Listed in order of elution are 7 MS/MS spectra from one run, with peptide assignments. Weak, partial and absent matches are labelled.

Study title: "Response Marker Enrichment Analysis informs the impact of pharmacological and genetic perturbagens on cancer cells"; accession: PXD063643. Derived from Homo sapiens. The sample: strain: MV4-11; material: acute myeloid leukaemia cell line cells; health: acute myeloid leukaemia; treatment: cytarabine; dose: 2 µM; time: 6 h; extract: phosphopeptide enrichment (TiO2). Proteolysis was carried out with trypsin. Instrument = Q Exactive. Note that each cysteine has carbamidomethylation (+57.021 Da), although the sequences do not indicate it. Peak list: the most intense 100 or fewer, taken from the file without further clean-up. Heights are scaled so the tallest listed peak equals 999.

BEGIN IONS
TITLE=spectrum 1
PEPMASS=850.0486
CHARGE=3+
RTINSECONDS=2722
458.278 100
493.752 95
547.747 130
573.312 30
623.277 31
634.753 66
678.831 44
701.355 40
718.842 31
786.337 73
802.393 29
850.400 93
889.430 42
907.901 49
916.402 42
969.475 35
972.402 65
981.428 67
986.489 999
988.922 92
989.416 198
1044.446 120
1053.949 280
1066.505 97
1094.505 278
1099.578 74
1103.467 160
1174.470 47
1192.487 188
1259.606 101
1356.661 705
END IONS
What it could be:
  S(ph)PDSCRPQALPCLPSTQDVPSR, 0.75
  SPDS(ph)CRPQALPCLPSTQDVPSR, 0.10
Localization is not certain.
Identified fragments, assuming the first: y4+ = 458.28; y9++ = 493.75; b10-H3PO4++ = 547.75; y12++ = 678.83; y6+ = 701.36; y7+ = 802.39; y8+ = 889.43; y9-NH3+ = 969.48; b9-H3PO4+ = 981.43; y9+ = 986.49; b10-H3PO4+ = 1094.51; y10+ = 1099.58; b10-H2O+ = 1174.47; b10+ = 1192.49; y11+ = 1259.61; y12+ = 1356.66

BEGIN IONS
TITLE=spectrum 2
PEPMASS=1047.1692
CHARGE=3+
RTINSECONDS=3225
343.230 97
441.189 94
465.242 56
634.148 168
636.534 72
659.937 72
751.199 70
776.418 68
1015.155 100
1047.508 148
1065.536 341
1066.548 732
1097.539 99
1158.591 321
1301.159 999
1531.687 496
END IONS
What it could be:
  GS(ph)VSQPSTPSPPKPTGIFQTSANSSFEPVK, 0.35
  GSVS(ph)QPSTPSPPKPTGIFQTSANSSFEPVK, 0.20
  anything else, 0.45
Localization is not certain.
Identified fragments, assuming the first: y3+ = 343.23; y20++ = 1066.55; y22++ = 1158.59; y25++ = 1301.16

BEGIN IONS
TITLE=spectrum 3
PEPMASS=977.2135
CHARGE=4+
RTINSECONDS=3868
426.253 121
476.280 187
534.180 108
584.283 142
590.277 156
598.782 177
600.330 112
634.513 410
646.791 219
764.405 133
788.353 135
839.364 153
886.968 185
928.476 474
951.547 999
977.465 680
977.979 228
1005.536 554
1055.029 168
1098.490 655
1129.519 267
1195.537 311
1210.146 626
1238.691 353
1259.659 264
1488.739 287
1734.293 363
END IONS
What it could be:
  SDNSDIRPSGS(ph)PPPPTLPAS(ph)PSNHVSSLPPFIAPPGR, 0.55
  SDNSDIRPS(ph)GSPPPPTLPAS(ph)PSNHVSSLPPFIAPPGR, 0.20
  anything else, 0.25
Localization is not certain.
Identified fragments, assuming the first: y4+ = 426.25; y9++ = 476.28; b13-H3PO4++ = 646.79; b7+ = 788.35; y17++ = 886.97; y9+ = 951.55; y20-H3PO4++ = 1005.54; b11-H3PO4+ = 1098.49; b12-H3PO4+ = 1195.54; y12+ = 1238.69

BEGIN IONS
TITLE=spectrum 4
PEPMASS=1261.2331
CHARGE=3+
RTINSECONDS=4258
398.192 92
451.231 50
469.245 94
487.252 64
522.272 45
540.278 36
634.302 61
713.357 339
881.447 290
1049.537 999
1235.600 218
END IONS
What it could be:
  APEGDDFLS(ph)LHAESDGEGALQVDLGEPAPAPPAADSR, 0.30
  APEGDDFLSLHAES(ph)DGEGALQVDLGEPAPAPPAADSR, 0.30
  anything else, 0.40
Localization is not certain.
Identified fragments, assuming the first: internal LHAE = 451.23; y7+ = 713.36; y9+ = 881.45; y11+ = 1049.54; y13+ = 1235.60

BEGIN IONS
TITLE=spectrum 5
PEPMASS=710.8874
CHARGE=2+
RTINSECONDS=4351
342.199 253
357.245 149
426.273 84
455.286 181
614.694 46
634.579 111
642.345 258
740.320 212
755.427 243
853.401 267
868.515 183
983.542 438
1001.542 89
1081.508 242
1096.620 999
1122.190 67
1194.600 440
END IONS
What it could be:
  IILDLISES(ph)PIK, 0.95
Identified fragments: internal ILD = 342.20; y3+ = 357.25; y4-H3PO4+ = 426.27; b4+ = 455.29; y6-H3PO4+ = 642.35; y6+ = 740.32; y7-H3PO4+ = 755.43; y7+ = 853.40; y8-H3PO4+ = 868.52; y9-H3PO4+ = 983.54; y9+ = 1081.51; y10-H3PO4+ = 1096.62; y10+ = 1194.60

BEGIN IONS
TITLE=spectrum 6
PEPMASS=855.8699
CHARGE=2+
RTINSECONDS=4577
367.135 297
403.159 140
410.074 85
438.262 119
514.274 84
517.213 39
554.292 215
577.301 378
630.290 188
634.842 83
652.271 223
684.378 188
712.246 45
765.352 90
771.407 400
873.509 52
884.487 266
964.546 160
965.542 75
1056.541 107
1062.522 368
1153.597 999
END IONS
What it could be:
  CVS(ph)MPGDISGLQGGPR, 0.90
Identified fragments: y5+ = 514.27; y12++ = 577.30; y7+ = 684.38; y8+ = 771.41; y9+ = 884.49; y11+ = 1056.54; y12+ = 1153.60

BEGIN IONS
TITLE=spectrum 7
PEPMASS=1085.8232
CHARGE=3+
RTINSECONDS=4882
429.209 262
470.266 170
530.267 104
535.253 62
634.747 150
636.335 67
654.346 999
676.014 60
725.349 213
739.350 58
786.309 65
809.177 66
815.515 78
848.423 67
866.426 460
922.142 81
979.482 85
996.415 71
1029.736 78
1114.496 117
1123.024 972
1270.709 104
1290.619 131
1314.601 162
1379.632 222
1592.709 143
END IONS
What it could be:
  (ac)-AALMTPGTGAPPAPGDFSGEGS(ph)QGLPDPSPEPK, 0.55
  (ac)-AALMTPGTGAPPAPGDFS(ph)GEGSQGLPDPSPEPK, 0.05
  anything else, 0.40
Localization is not certain.
Identified fragments, assuming the first: b4+ = 429.21; y4+ = 470.27; b5+ = 530.27; internal PPAPGD = 535.25; y6-H2O+ = 636.34; y6+ = 654.35; y8-H2O+ = 848.42; y8+ = 866.43; y22-H2O++ = 1114.50; y23-H3PO4++ = 1123.02; y13-H3PO4+ = 1290.62; y28-H3PO4++ = 1314.60